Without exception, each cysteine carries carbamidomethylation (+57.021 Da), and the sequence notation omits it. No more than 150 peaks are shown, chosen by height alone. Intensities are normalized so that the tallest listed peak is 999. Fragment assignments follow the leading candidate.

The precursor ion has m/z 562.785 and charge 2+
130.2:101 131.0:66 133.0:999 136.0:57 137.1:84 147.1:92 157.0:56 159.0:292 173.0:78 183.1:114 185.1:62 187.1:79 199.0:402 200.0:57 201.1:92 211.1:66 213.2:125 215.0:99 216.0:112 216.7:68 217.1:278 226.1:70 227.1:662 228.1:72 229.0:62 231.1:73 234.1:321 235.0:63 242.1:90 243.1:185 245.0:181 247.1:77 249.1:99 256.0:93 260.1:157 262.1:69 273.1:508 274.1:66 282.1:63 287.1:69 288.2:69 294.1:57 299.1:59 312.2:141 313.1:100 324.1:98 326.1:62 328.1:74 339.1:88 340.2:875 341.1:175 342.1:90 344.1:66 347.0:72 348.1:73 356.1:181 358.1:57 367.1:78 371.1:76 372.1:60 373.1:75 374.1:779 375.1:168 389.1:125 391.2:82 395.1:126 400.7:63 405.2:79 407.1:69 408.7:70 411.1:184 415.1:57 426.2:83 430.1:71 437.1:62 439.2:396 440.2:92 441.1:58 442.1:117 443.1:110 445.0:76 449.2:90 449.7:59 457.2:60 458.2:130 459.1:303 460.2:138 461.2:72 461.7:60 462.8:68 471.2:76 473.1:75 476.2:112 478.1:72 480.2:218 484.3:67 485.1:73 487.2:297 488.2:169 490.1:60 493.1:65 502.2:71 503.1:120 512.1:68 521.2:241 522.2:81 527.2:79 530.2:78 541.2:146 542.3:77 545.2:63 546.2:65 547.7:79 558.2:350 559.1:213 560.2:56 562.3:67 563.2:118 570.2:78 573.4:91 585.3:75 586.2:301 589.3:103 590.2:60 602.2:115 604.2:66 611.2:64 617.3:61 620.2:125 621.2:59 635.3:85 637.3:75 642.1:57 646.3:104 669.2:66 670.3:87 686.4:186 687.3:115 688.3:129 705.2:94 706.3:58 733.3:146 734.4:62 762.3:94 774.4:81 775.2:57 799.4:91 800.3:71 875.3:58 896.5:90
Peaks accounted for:
133.0 → y1 +N
234.1 → y2 +T
245.0 → b2 +FP
374.1 → b3 +E
487.2 → b4 +I
586.2 → b5 +V
733.3 → b6 +F
216.0 → y2-H2O
273.1 → y3-H2O
521.2 → y5-H2O
620.2 → y6-H2O
227.1 → b2-H2O
356.1 → b3-H2O
217.1 → a2
Candidate: FPEIVFTGTN 0.99
Mods: none | Explained intensity: 27% | Bond coverage: 7 of 9 | From protein: Probable small ribosomal subunit protein cS23 (Tery_3451, Q10YY1) | Precursor neutral mass: 1123.555 Da | Order not fixed by the main ion series: F1-P2, T7-G8

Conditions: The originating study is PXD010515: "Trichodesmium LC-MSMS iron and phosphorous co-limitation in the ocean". The sample was prepared from Trichodesmium erythraeum IMS101. Recorded for this sample: strain: IMS101. The sample was digested using trypsin. Acquired on Orbitrap Fusion. Expect fragment mass errors of up to 0.5 m/z.